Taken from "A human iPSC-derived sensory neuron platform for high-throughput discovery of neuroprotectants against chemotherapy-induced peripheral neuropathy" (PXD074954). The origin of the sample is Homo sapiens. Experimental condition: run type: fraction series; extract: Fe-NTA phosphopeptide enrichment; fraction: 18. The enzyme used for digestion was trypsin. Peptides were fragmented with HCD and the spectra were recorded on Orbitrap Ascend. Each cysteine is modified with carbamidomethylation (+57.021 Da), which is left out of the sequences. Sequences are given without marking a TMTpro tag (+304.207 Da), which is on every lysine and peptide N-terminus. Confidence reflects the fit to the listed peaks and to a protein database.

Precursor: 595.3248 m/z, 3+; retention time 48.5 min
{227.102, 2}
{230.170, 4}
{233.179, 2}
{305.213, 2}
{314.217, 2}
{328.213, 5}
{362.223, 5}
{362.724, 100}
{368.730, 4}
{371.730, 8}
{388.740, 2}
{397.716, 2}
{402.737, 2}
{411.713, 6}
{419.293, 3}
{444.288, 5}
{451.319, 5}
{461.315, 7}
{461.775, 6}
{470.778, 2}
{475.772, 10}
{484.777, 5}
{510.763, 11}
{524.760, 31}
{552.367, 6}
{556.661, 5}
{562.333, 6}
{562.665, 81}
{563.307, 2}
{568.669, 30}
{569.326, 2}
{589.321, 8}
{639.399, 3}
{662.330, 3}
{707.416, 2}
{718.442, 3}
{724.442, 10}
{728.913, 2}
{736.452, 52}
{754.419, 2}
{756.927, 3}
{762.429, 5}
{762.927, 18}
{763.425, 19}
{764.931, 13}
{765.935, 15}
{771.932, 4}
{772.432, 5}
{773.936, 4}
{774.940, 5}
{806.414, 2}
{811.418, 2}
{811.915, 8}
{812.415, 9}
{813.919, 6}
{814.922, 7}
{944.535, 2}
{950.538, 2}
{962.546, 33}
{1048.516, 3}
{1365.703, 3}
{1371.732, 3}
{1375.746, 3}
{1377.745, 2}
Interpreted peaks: 451.32 [y1 +K]; 552.37 [y2 +T]; 639.40 [y3 +S]; 736.45 [y4 +P]; 368.73 [y4^2+]; 962.55 [y6 +PE]; 662.33 [y9^2+ +PPS[+79.9663]]; 461.32 [b1 +R]; 328.21 [b3^2+ +PP]; 411.71 [b4^2+ +S[+79.9663]]; 1048.52 [b6 +PE]; 524.76 [b6^2+]; 718.44 [y4-H2O]; 944.54 [y6-H2O]; 724.44 [b4-H3PO4]; 362.72 [b4-H3PO4^2+]; 950.54 [b6-H3PO4]; 475.77 [b6-H3PO4^2+]; 562.67 [parent-H3PO4^3+]; 589.32 [parent-H2O^3+]; 227.10 [int. PE]; 305.21 [whole tag]
Leading candidate: RPPS[+79.9663]PEPSTK (confidence 0.99)
Precursor mass error: -0.0 ppm
Share of listed intensity explained: 61%
Bond coverage: 7 of 9
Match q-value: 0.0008
From protein: Spectrin beta chain, non-erythrocytic 1 (SPTBN1, Q01082)
Protein's organism: Homo sapiens